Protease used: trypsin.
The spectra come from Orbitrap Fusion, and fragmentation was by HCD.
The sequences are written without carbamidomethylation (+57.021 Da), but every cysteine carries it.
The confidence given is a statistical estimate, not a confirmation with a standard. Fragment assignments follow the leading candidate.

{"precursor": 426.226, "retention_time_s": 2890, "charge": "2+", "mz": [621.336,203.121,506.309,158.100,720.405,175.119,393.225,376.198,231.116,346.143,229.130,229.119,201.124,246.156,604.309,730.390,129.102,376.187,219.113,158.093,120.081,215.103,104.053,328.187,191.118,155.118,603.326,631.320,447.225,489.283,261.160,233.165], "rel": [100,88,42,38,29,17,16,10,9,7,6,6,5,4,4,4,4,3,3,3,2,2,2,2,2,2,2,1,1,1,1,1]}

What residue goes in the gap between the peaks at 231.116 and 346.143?
The distance between the peaks is 115.027, which fits the residue mass of aspartate (D), 115.027.

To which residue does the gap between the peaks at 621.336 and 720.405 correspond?
The gap is 99.069, which matches valine (V), residue mass 99.068.

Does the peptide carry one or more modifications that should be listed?
No reportable modification.

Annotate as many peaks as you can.
y1 +R = 175.12, y2 +A = 246.16, y3 +F = 393.23, y4 +I = 506.31, y5 +D = 621.34, y6 +V = 720.41, b2 +MV = 231.12, b3 +D = 346.14, y1-NH3 = 158.09, y2-NH3 = 229.13, y3-NH3 = 376.20, y4-NH3 = 489.28, y5-H2O = 603.33, y5-NH3 = 604.31, a2 = 203.12, internal FA-CO = 191.12, internal DI-CO = 201.12, internal VD = 215.10, internal FA = 219.11, internal DI = 229.12, internal IF-CO = 233.17, internal IF = 261.16, internal VDI = 328.19, internal DIF = 376.19, internal DIFA = 447.23, immonium M = 104.05, immonium F = 120.08

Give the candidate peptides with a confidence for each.
MVDIFAR [99%]

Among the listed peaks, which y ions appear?
y1, y2, y3, y4, y5 and y6.

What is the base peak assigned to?
The ion y5 gives the peak at m/z 621.336; it corresponds to the last 5 residues (DIFAR), charge 1+.